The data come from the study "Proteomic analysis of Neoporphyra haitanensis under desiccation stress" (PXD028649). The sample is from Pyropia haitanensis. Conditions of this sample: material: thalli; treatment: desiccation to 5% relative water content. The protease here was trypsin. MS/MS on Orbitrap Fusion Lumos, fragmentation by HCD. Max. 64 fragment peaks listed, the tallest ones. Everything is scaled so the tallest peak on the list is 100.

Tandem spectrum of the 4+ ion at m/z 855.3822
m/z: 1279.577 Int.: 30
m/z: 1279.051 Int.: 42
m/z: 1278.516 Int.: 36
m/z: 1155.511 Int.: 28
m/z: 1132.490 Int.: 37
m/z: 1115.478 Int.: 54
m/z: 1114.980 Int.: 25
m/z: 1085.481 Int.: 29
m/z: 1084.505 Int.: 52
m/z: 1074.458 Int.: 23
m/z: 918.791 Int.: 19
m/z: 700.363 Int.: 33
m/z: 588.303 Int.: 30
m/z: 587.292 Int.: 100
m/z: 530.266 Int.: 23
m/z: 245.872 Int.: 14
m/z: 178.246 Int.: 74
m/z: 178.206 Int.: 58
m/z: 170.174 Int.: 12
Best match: RPWQGSQEDAPSDNRPEYDPDDYLGPGNSR - 0.60 or anything else - 0.40
Observed mass: 3417.500 Da
Interpreted peaks:
530.266 y5
587.292 y6
700.363 y7
1114.980 b19 2+
1115.478 b19 2+ isotope
1132.490 y20 2+
1155.511 b10
1278.516 b22 2+